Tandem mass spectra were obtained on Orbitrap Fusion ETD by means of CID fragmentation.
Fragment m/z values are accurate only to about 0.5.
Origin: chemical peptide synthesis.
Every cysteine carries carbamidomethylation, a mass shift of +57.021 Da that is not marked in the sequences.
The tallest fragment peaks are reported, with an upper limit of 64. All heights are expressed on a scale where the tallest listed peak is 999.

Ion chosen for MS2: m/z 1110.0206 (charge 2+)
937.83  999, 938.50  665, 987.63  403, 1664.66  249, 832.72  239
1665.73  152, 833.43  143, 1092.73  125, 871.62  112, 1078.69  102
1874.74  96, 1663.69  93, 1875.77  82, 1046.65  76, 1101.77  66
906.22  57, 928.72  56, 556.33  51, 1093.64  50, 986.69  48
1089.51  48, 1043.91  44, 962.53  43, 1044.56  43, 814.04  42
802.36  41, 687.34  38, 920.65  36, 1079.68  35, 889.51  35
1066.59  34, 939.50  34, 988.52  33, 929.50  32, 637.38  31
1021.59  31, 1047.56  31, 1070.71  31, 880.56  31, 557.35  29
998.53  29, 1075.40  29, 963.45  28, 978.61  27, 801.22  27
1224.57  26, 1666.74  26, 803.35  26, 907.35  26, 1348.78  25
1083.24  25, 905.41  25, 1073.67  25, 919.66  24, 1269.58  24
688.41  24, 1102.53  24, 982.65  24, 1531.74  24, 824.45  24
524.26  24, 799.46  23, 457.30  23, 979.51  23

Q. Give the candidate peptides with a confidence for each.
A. VFVPLPGSTVM[Oxidation]LCDYKFDD [high, 99%]

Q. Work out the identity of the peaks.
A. y4+ (524.26) | b5+ (556.33) | y5+ (687.34) | y6+ (802.36) | y6+ iso1 (803.35) | y14++ (832.72) | b9-H2O+ (880.56) | y16++ (937.83) | y7+ (962.53) | y7+ iso1 (963.45) | y8+ (1075.40) | y14+ (1663.69)